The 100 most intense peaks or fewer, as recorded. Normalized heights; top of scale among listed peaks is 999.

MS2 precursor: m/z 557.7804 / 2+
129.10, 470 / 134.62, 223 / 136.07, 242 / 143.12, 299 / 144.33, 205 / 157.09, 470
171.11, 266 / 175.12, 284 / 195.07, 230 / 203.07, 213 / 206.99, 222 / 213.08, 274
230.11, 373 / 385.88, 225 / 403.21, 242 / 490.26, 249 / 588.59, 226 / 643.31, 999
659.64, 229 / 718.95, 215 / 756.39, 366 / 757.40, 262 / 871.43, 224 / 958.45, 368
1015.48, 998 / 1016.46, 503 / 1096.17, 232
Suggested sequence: VGSDLSAFYR (confidence 99%)
Modified residues: none
Formula: C50H75N13O16
Calculated mass: 1113.5455 Da
Precursor error: +0.7 ppm
Share of listed intensity explained: 54%
Peak assignments: a2 = 129.10 | imm. Y = 136.07 | b2 = 157.09 | y1 = 175.12 | SD internal = 203.07 | y5 = 643.31 | y6 = 756.39 | y6 M+1 = 757.40 | y7 = 871.43 | y8 = 958.45 | y9 = 1015.48

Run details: Experimental condition: organism: Nicotiana benthamiana. The peptides result from digestion with trypsin. For these measurements the instrument was Orbitrap Exploris 480 and fragmentation was done by HCD.